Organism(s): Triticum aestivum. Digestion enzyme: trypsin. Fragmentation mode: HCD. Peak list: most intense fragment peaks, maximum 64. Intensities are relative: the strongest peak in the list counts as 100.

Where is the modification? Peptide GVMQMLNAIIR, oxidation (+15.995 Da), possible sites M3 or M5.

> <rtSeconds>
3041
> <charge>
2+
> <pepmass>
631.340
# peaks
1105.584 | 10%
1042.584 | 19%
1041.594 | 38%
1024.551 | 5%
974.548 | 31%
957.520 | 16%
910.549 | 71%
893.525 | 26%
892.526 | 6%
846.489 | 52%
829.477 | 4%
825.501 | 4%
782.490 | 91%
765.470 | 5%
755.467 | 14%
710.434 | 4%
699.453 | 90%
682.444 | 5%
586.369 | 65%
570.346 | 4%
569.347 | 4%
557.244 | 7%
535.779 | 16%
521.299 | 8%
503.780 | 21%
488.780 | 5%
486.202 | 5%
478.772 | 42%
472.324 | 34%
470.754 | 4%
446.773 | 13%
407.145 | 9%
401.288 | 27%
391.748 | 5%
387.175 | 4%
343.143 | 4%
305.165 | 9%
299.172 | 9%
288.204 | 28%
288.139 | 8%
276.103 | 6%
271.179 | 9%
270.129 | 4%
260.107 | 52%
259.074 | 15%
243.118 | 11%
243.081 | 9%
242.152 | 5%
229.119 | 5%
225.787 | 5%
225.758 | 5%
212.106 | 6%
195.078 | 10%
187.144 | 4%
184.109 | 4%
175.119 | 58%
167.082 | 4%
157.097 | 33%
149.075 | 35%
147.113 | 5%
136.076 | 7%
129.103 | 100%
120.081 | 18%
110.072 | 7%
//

M5 is the modified position, so the peptide reads GVMQM[Oxidation]LNAIIR. The site that agrees with b3 at 288.139, y7 at 846.489 and y8 at 974.548 is M5 and not M3.

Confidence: 99%
Explained peaks:
129.103  a2
157.097  b2
175.119  y1
260.107  MQ internal
270.129  b3-H2O
271.179  y2-NH3
276.103  QM[Oxidation] internal
288.139  b3
288.204  y2
299.172  LNA internal
401.288  y3
407.145  MQM[Oxidation] internal
472.324  y4
569.347  y5-NH3
586.369  y5
699.453  y6
782.490  y7-CH4SO
846.489  y7
910.549  y8-CH4SO
957.520  y8-NH3
974.548  y8
1041.594  y9-CH4SO
1105.584  y9